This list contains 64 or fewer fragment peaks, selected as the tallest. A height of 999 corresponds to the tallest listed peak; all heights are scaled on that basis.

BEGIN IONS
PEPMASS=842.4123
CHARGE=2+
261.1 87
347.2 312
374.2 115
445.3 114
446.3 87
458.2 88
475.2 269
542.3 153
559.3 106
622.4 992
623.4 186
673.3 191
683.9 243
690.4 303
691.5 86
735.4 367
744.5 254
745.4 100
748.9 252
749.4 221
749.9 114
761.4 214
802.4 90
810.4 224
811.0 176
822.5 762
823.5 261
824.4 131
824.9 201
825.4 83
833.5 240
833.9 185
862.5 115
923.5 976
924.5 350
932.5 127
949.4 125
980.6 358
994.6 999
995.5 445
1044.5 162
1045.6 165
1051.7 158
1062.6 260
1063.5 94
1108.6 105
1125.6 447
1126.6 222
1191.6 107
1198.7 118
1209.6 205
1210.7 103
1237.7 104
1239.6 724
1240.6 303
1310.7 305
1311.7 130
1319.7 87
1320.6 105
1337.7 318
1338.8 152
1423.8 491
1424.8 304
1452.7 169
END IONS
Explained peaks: b2 at 261.1; y3 at 347.2; b3 at 374.2; b4 at 445.3; y4-NH3 at 458.2; y4 at 475.2; b5-NH3 at 542.3; b5 at 559.3; y5 at 622.4; y5 iso1 at 623.4; b6-NH3 at 673.3; b6 at 690.4; b6 iso1 at 691.5; y6 at 735.4; b7-NH3 at 744.5; b7-NH3 iso1 at 745.4; b7 at 761.4; y7 at 822.5; y7 iso1 at 823.5; p-H2O^2 at 833.5; b8 at 862.5; y8 at 923.5; y8 iso1 at 924.5; b9-NH3 at 932.5; b9 at 949.4; y9 at 994.6; y9 iso1 at 995.5; b10-H2O at 1044.5; b10-NH3 at 1045.6; b10 at 1062.6; b10 iso1 at 1063.5; y10 at 1125.6; y10 iso1 at 1126.6; b11-H2O at 1191.6; b11 at 1209.6; b11 iso1 at 1210.7; y11 at 1239.6; y11 iso1 at 1240.6; y12 at 1310.7; y12 iso1 at 1311.7; b12-H2O at 1319.7; b12-NH3 at 1320.6; b12 at 1337.7; b12 iso1 at 1338.8; y13 at 1423.8; y13 iso1 at 1424.8; b13 at 1452.7
Peptide: LM[Oxidation]LANMATSLFQN[Deamidated]GR
Estimated confidence: secure, 98%
Elemental formula: C71H118N20O23S2; Calculated mass: 1682.8120 Da; Error: -1.2 ppm; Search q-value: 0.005; From protein: Large ribosomal subunit protein bL17 (rplQ, B7GNB3); Position in protein: 19-33; Protein's organism: Bifidobacterium longum; Residues the ladder does not order: L1-M2, G14-R15

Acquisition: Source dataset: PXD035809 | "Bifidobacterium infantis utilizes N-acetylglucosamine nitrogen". The study's record names Bifidobacterium longum subsp. infantis and Bifidobacterium longum subsp. infantis ATCC 15697 = JCM 1222 = DSM 20088. Sample conditions: strain: ATCC 15697 (UMA 272); material: cells; medium: modified MRS with L-cysteine 0.03% and N-acetylglucosamine 2%; time: mid-exponential phase. Protein cleavage by trypsin. Measurements were performed with Orbitrap Fusion as the instrument. The fragment scans are low resolution (about ±0.5 m/z).